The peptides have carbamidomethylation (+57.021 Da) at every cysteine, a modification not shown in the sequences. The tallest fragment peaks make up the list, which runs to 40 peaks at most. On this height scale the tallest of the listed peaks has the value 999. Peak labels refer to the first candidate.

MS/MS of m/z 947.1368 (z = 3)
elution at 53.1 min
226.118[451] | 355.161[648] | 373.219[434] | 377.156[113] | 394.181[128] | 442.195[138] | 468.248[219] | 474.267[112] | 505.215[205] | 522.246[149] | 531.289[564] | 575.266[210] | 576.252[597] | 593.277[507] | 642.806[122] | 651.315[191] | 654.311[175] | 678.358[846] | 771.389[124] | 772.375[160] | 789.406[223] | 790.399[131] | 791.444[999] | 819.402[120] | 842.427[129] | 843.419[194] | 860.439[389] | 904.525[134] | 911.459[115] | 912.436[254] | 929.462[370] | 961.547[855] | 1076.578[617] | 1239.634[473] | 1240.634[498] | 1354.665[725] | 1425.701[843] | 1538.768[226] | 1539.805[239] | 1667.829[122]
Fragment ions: 791.444 (y_7), 961.547 (y_9), 678.358 (y_6), 1425.701 (y_13), 1354.665 (y_12), 355.161 (internal-PQE), 1076.578 (y_10), 531.289 (y_5), 1240.634 (y_11 isotope), 1239.634 (y_11), 226.118 (internal-PQ), 373.219 (y_3), 468.248 (internal-PQEL), 651.315 (b_12^2), 654.311 (internal-PQELAD), 442.195 (internal-SPQE), 904.525 (y_8), 1667.829 (y_15), 474.267 (y_4)
Peptide: QDQKAPVASPQELADYDGIIFGTPTR plus a sodium ion in place of a proton (+21.982 Da), site not determined [90%]
Observed mass: 2838.389 Da

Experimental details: Cleavage enzyme: trypsin. Acquisition details: instrument Q Exactive HF, fragmentation HCD.